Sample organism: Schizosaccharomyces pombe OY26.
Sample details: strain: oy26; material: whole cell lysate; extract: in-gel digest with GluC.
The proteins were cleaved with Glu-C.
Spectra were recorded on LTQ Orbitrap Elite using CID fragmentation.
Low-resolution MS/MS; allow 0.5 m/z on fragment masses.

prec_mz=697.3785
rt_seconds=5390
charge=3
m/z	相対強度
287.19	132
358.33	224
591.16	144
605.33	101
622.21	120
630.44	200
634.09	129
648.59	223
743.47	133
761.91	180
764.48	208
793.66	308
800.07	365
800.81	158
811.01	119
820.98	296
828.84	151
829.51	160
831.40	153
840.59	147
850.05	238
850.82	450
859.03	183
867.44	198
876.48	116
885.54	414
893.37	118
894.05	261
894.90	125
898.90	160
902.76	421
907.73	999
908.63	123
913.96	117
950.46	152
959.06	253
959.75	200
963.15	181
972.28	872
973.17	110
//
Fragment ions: {"y5+": 605.33, "y7+ +PE": 831.40, "y14++": 867.44, "y15++ +A": 902.76, "y16++ +L": 959.06, "b2+ +(ac)-ML": 287.19, "b3+ +A": 358.33, "b7+": 840.59, "b10++ +KKY": 630.44, "b12++ +PE": 743.47, "b13++ +L": 800.07, "b14++ +T": 850.82, "b15++ +N": 907.73, "b16++ +E": 972.28, "b16+++": 648.59, "b16-H2O++": 963.15}
Suggested sequence: (ac)-MLALKLQKKYPELTNEE
P(correct): 99%
Modifications: acetylation on the N-terminus
Elemental formula: C94H156N22O29S
Monoisotopic mass: 2089.1129 Da
Precursor error: +0.4 ppm
Cleavages seen: 10 of 16
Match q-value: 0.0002
From protein: Fimbrin (fim1, O59945)
Location: 1-17
Residues whose order the peaks leave open: L4-Q7, K8-Y10, P11-E12